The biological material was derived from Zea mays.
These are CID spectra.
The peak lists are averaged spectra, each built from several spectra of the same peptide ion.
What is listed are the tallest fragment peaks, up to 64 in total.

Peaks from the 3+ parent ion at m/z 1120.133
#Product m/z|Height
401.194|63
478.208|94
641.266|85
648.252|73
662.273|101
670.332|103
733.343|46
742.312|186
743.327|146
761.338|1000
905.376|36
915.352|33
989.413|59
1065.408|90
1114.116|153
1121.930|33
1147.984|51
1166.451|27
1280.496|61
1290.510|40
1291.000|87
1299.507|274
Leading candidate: ITDATC[Carbamidomethyl]VPEETNNTETNSTNTC[Carbamidomethyl]YTYDESK (0.90)
Mods: carbamidomethylation on C6 and carbamidomethylation on C22
Elemental formula: C135H208N36O60S2
Backbone bonds with an ion: 11 of 28
Residues the ladder does not order: I1-A4, T5-C6, P8-E10, T11-T19, D26-K29
Fragment matches: 401.194 is b4+, 478.208 is y4+, 641.266 is y5+, 662.273 is b6+, 733.343 is a7+, 742.312 is y6+, 743.327 is b7-H2O+, 761.338 is b7+, 905.376 is y7+, 1065.408 is y8+, 1114.116 is precursor-H2O+++, 1121.930 is y19++, 1166.451 is y9+, 1280.496 is y10+, 1290.510 is y22-H2O++, 1291.000 is y22-NH3++, 1299.507 is y22++